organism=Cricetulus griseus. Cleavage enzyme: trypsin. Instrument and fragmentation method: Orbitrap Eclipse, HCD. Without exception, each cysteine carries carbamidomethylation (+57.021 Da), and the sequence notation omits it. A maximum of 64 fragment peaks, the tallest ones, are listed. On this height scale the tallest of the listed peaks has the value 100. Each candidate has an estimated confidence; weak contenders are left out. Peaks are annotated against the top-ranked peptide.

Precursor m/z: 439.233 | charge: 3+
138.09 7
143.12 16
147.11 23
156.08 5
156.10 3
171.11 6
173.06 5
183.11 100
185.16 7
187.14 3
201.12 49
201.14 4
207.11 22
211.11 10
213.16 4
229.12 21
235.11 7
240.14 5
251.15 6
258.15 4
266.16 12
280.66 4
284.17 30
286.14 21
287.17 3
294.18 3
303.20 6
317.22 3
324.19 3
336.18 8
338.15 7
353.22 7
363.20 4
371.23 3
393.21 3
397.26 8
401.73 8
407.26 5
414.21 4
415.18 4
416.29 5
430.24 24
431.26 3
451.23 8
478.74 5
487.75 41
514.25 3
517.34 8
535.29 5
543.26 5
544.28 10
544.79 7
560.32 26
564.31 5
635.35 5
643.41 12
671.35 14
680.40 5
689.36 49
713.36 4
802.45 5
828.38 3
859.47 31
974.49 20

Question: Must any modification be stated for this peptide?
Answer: No, none to report.

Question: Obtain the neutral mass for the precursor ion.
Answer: Result 1314.677 Da; calc: (m/z − 1.00728) × 3.

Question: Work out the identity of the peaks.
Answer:
y(1)+ +K	147.11
y(2)+ +H	284.17
y(3)+ +L	397.26
y(4)+ +Y	560.32
y(4)++	280.66
y(5)+ +E	689.36
y(6)+ +L	802.45
y(6)++	401.73
y(7)+ +G	859.47
y(7)++	430.24
y(8)+ +D	974.49
y(8)++	487.75
y(9)+++ +L	363.20
b(2)+ +EV	229.12
b(5)+ +LDG	514.25
y(2)-H2O+	266.16
y(5)-H2O+	671.35
y(5)-H2O++	336.18
y(6)-NH3++	393.21
y(8)-H2O++	478.74
y(9)-H2O++	535.29
b(2)-H2O+	211.11
b(3)-H2O+	324.19
a(2)+	201.12
GL-CO internal	143.12
GL internal	171.11
DG internal	173.06
VL-CO internal	185.16
VL internal	213.16
LH internal	251.15
LDG internal	286.14
YLH internal	414.21
DGLE internal	415.18
EYLH internal	543.26

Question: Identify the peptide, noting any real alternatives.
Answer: EVLDGLEYLHK
How sure: almost certain, 99%